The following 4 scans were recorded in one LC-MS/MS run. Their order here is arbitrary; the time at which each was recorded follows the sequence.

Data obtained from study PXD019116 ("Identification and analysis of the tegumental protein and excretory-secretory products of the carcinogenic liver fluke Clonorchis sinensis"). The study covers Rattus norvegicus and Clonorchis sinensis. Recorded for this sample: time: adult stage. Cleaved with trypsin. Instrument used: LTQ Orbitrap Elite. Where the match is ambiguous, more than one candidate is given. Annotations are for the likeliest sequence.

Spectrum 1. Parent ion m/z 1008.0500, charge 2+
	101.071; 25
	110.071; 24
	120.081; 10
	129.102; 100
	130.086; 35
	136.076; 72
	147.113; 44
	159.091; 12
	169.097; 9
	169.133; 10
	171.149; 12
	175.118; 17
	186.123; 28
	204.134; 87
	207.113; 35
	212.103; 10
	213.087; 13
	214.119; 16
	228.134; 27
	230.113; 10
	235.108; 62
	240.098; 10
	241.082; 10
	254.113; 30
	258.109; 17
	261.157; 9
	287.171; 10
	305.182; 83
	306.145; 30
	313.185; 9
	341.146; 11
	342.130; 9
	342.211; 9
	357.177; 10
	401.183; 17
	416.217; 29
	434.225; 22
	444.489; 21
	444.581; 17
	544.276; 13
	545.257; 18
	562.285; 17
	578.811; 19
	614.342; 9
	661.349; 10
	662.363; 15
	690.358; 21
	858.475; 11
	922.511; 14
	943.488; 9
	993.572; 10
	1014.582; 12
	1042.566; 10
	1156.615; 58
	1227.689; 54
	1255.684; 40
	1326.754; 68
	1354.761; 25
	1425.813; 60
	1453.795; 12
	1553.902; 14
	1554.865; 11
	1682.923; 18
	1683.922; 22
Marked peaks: y1+ +K (147.113) | y2+ +G (204.134) | y3+ +T (305.182) | y4+ +E (434.225) | y5+ +Q (562.285) | y6+ +V (661.349) | b2+ +YA (235.108) | b3+ +A (306.145) | b6+ +LDR (690.358) | b9+ +PVG (943.488) | b10+ +V (1042.566) | b12+ +GG (1156.615) | b12++ (578.811) | b13+ +V (1255.684) | b14+ +V (1354.761) | y1-H2O+ (129.102) | y1-NH3+ (130.086) | y2-H2O+ (186.123) | y3-H2O+ (287.171) | y4-H2O+ (416.217) | y5-H2O+ (544.276) | y5-NH3+ (545.257) | a2+ (207.113) | a6+ (662.363) | a13+ (1227.689) | a14+ (1326.754) | int(GVG) (214.119) | int(VQ) (228.134) | int(QE-CO) (230.113) | int(QE-H2O) (240.098) | int(QE) (258.109) | int(VGVG) (313.185) | int(VQE) (357.177) | immonium Q (101.071) | immonium Y (136.076)
Match: YAALDRPVGVGGVVVQETGK
Match confidence: 99%
Retention time: 18.8 min

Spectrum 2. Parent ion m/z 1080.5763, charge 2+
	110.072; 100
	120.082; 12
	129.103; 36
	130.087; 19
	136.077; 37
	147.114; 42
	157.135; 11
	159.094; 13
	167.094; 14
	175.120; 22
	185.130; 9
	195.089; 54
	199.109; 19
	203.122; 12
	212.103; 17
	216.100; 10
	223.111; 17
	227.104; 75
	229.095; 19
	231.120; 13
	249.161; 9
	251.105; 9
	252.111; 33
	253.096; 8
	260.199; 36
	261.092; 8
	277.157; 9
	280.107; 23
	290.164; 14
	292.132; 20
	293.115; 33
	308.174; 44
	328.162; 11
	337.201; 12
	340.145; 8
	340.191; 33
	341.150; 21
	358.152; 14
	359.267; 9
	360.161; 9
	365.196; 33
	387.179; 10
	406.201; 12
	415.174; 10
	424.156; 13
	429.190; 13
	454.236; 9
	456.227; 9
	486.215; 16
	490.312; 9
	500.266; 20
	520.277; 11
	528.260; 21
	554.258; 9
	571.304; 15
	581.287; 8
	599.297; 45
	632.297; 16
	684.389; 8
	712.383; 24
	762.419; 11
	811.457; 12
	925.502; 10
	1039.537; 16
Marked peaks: y1+ +K (147.114) | y2+ +L (260.199) | y3+ +V (359.267) | y4+ +M (490.312) | b3+ +IGH (308.174) | b4+ +G (365.196) | b5+ +Y (528.260) | b6+ +A (599.297) | b7+ +I (712.383) | b8+ +V (811.457) | b9+ +N (925.502) | b10+ +N (1039.537) | b10++ (520.277) | y1-H2O+ (129.103) | y1-NH3+ (130.087) | b3-H2O+ (290.164) | b6-H2O+ (581.287) | a4+ (337.201) | a5+ (500.266) | a6+ (571.304) | a7+ (684.389) | int(GHG) (252.111) | int(GYA) (292.132) | int(VNN) (328.162) | int(PEI) (340.191) | int(NPE) (341.150) | int(HGY) (358.152) | int(EMV) (360.161) | int(EIY) (406.201) | int(GHGY) (415.174) | int(YEM) (424.156) | int(HGYA) (429.190) | int(NPEI) (454.236) | int(PEIYE) (632.297) | immonium H (110.072) | immonium Y (136.077)
Match: IGHGYAIVNNPEIYEMVLK
Match confidence: 99%
Retention time: 35.4 min

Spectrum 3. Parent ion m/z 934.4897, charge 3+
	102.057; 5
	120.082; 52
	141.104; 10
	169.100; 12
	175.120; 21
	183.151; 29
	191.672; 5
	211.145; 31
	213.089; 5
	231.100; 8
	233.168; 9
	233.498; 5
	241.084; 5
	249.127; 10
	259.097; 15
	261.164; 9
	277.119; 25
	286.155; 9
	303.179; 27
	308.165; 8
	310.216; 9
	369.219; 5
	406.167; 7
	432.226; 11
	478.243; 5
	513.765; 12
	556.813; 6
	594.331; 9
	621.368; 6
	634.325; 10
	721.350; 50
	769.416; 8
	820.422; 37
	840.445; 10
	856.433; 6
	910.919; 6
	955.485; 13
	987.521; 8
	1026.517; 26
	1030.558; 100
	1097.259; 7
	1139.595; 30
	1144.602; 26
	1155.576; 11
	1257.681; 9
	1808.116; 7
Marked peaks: y1+ +R (175.120) | y2+ +Q (303.179) | y3+ +E (432.226) | y5+ +TT (634.325) | y6+ +S (721.350) | y7+ +V (820.422) | y9+ +PL (1030.558) | y10+ +N (1144.602) | y11+ +L (1257.681) | b2+ +AP (169.100) | b4+ +LS (369.219) | b8+ (840.445) | b9+ +D (955.485) | b9++ (478.243) | b10+ +A (1026.517) | b10++ (513.765) | b11+ +L (1139.595) | y2-NH3+ (286.155) | b6-H2O+ (594.331) | a2+ (141.104) | int(PL-CO) (183.151) | int(PL) (211.145) | int(TE-H2O) (213.089) | int(TE) (231.100) | int(FE-CO) (249.127) | int(FE) (277.119) | int(PLV) (310.216) | int(FEE) (406.167) | immonium E (102.057) | immonium F (120.082)
Match: APLSKDEVDALFEELNPLVSTTEQR
Match confidence: 99%
Retention time: 54.2 min

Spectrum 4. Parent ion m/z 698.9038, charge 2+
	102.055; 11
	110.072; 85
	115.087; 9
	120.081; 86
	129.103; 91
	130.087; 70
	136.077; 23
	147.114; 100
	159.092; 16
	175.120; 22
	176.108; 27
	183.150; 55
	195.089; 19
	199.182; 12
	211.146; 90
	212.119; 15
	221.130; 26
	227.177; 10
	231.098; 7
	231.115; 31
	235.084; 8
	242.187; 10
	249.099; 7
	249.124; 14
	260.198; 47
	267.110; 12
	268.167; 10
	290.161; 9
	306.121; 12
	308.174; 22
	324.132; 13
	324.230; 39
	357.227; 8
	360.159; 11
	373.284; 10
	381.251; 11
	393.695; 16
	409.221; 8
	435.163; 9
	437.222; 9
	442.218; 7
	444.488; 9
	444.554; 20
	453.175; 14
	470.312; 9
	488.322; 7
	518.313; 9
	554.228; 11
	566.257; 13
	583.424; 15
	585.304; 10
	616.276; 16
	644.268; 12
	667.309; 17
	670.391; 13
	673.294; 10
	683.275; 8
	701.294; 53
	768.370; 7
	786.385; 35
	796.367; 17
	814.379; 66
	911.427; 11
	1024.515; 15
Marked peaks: y1+ +K (147.114) | y2+ +L (260.198) | y3+ +I (373.284) | y5+ +PI (583.424) | b2+ +FT (249.124) | b5+ +EEH (644.268) | b6+ +G (701.294) | b7+ +L (814.379) | b8+ +P (911.427) | b9+ +I (1024.515) | y1-H2O+ (129.103) | y1-NH3+ (130.087) | y2-H2O+ (242.187) | b2-H2O+ (231.115) | b3-H2O+ (360.159) | b6-H2O+ (683.275) | b7-H2O+ (796.367) | a2+ (221.130) | a5+ (616.276) | a6+ (673.294) | a7+ (786.385) | int(LP-CO) (183.150) | int(HG) (195.089) | int(II-CO) (199.182) | int(LP) (211.146) | int(II) (227.177) | int(TE) (231.098) | int(EH-H2O) (249.099) | int(EH) (267.110) | int(GLP) (268.167) | int(EHG-H2O) (306.121) | int(HGL) (308.174) | int(EHG) (324.132) | int(LPI) (324.230) | int(GLPI) (381.251) | int(EEHG) (453.175) | immonium E (102.055) | immonium H (110.072) | immonium F (120.081)
Match: FTEEHGLPIILK
Match confidence: 99%
Retention time: 21.2 min